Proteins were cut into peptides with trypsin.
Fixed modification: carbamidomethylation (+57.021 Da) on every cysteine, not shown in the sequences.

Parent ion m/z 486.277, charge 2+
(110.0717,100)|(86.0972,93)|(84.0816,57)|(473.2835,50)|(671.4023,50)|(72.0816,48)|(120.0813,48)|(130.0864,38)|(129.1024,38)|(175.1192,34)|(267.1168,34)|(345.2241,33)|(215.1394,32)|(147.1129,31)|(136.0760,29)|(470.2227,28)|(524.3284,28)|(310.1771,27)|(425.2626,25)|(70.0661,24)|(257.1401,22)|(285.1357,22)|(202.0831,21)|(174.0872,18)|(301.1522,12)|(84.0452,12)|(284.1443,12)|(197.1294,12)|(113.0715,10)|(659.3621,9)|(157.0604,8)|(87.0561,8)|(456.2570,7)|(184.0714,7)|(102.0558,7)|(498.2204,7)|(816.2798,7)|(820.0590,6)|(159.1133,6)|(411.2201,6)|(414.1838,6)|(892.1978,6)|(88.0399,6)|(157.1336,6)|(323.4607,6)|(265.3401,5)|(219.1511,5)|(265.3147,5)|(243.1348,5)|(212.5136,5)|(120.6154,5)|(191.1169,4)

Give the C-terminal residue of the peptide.
Arginine, R.

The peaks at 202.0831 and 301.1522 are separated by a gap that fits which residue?
The residue matching the gap of 99.0691 is valine (V), residue mass 99.0684.

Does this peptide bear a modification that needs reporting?
No modification to report.

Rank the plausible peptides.
NSVFVHIR [95%]

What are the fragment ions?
{"H immonium": 110.0717, "L/I immonium": 86.0972, "y5": 671.4023, "V immonium": 72.0816, "F immonium": 120.0813, "y1": 175.1192, "y4": 524.3284, "y3": 425.2626, "b2": 202.0831, "a2": 174.0872, "b3": 301.1522, "a1": 87.0561, "b2-H2O": 184.0714}

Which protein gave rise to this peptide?
Alpha-1,2-fucosyltransferase (DD776_00890, A0A496JLA5, Helicobacter pylori), residues 163 to 170 (other genes whose proteins hold it: 32).

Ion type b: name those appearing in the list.
b2 and b3.

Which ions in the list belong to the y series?
y1, y3, y4 and y5.